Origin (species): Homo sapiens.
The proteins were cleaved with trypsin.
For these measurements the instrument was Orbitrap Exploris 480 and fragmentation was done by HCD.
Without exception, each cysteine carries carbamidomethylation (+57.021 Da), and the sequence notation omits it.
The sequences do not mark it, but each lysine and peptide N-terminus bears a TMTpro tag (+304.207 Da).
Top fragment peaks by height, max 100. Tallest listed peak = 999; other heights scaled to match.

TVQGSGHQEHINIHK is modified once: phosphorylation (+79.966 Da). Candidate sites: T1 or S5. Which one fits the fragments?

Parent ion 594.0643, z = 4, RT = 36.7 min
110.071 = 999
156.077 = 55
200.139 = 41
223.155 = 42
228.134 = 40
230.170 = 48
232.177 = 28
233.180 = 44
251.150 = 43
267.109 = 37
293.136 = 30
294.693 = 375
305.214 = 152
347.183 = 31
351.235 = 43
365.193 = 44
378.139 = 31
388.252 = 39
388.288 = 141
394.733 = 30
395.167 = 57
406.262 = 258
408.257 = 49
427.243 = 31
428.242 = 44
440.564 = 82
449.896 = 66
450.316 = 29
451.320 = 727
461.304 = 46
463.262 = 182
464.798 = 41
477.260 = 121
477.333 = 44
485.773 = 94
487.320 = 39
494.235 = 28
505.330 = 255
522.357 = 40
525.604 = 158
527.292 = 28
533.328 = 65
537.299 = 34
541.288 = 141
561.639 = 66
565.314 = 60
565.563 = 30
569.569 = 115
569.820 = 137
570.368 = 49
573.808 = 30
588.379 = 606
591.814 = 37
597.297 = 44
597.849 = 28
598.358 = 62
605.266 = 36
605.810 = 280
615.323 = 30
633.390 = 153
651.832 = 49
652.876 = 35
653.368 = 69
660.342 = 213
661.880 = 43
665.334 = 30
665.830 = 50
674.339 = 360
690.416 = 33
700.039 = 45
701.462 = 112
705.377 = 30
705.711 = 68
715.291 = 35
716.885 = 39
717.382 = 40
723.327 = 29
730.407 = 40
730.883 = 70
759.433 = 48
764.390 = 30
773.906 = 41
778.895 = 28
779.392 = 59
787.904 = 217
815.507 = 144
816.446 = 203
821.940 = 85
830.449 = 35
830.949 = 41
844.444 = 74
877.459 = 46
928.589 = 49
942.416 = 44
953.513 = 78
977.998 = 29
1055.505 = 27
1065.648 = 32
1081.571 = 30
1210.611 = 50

Judged by b1 at 406.262, b2 at 505.330 and b3 at 633.390, the fit is to S5 and not to T1. The modification resides on S5; written in full, TVQGS(+79.97)GHQEHINIHK.

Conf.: firm
Interpreted peaks: Imm-H at 110.071 | int VQ-CO at 200.139 | int HI-CO at 223.155 | int VQ at 228.134 | int HI at 251.150 | int EH at 267.109 | y2^2 at 294.693 | cleaved tag at 305.214 | y3^2 at 351.235 | int HIN at 365.193 | int HQE at 395.167 | b1 at 406.262 | y4^2 at 408.257 | y1 at 451.320 | y5^2 at 464.798 | b7-H3PO4^2 at 477.260 | a2 at 477.333 | b2-H2O at 487.320 | int EHIN at 494.235 | b2 at 505.330 | y6^2 at 533.328 | b8-H3PO4^2 at 541.288 | parent-H3PO4^4 at 569.569 | parent-H3PO4^4+i at 569.820 | y2-H2O at 570.368 | y2 at 588.379 | y7^2 at 597.849 | b9-H3PO4^2 at 605.810 | b3 at 633.390 | y8-H2O^2 at 652.876 | y8-NH3^2 at 653.368 | y8^2 at 661.880 | b10-H3PO4^2 at 674.339 | b4 at 690.416 | y3 at 701.462 | b10^2 at 723.327 | y9^2 at 730.407 | b11-H3PO4^2 at 730.883 | b5-H3PO4 at 759.433 | b12-H3PO4^2 at 787.904 | y4 at 815.507 | b6-H3PO4 at 816.446 | y12-H3PO4^2 at 821.940 | b13-H3PO4^2 at 844.444 | y5 at 928.589 | b7-H3PO4 at 953.513 | y6 at 1065.648 | b8-H3PO4 at 1081.571 | b9-H3PO4 at 1210.611